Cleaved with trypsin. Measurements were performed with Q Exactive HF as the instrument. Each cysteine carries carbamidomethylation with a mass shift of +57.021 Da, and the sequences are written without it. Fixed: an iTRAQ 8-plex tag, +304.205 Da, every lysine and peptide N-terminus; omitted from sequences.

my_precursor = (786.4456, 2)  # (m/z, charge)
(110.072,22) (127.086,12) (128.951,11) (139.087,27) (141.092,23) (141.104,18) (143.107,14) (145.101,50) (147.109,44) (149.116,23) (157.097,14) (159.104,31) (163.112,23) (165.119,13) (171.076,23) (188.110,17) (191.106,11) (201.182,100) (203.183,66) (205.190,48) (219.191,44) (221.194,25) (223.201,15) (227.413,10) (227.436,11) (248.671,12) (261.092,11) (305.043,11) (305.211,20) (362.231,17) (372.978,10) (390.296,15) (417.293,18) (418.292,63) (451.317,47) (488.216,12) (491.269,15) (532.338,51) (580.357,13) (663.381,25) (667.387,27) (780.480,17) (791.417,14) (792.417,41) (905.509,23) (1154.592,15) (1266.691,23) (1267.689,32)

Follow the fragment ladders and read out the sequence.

Precursor neutral mass is 1570.877 Da (m/z 786.4456, charge state 2+).

The y series goes from the C-terminus, and its starting value is water plus a proton (19.018):
y1 451.317: +432.299 = K(+304.21)
y2 580.357: +129.040 = E
y3 667.387: +87.030 = S
y4 780.480: +113.093 = L/I
y 1154.592: +374.112 = a stretch of undetermined residues
The gap from the last y ion to the whole peptide (MH+) is 417.29, which corresponds to L/I with the terminal +304.21

Reading from the N-terminal end, the b series starts at a proton (1.007):
b1 418.292: +417.285 = L/I with the terminal +304.21
b2 532.338: +114.046 = N
b3 663.381: +131.043 = M
b4 792.417: +129.036 = E
b5 905.509: +113.092 = L/I
Between the last b ion and the whole peptide (MH+ - H2O): 648.36 = a stretch of undetermined residues

Assigned peptide LNMELSEK, theoretical mass 1570.885 Da. The ladders do not distinguish L from I.

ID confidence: 99%
Fragment ions: 418.292: b1; 532.338: b2; 451.317: y1; 792.417: b4; 667.387: y3; 663.381: b3; 905.509: b5; 305.211: intact tag; 780.480: y4; 390.296: a1; 1154.592: y7; 580.357: y2; 488.216: int. NMEL